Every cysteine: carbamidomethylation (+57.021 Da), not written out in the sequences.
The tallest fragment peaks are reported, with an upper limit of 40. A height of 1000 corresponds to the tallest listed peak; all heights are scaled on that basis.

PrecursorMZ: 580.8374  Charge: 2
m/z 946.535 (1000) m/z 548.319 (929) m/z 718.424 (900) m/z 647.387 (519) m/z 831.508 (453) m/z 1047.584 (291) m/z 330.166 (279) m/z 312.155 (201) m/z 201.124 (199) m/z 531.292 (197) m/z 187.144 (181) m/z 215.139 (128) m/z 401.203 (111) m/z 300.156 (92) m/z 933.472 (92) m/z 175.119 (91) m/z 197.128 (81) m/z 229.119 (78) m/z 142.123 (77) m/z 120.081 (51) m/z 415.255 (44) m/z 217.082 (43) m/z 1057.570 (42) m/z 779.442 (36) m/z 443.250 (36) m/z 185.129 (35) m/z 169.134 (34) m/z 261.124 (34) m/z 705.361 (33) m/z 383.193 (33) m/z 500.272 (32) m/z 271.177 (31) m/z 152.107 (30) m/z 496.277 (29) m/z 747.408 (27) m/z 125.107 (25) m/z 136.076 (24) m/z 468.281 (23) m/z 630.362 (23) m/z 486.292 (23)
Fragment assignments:
175.119  y1
548.319  y4
647.387  y5
718.424  y6
831.508  y7
946.535  y8
1047.584  y9
215.139  b2
330.166  b3
443.250  b4
271.177  y2-NH3
531.292  y4-NH3
630.362  y5-NH3
197.128  b2-H2O
312.155  b3-H2O
496.277  b5-H2O
187.144  a2
415.255  a4
185.129  int. LA
201.124  int. DL-CO
217.082  int. TD
229.119  int. DL
261.124  int. PY
300.156  int. DLA
401.203  int. TDLA
136.076  immonium Y
Top hit: LTDLAVPYLR
Confidence in the match: firm
Also possible: nothing close
Chemical formula: C54H89N13O15; Calculated mass: 1159.6601 Da; Share of listed intensity explained: 92%; Backbone bonds with an ion: 7 of 9; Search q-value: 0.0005; Stretches of unproven order: P7-L9

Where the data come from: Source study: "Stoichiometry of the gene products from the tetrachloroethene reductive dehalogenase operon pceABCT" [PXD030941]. Digestion: trypsin. MS used: Orbitrap Exploris 480.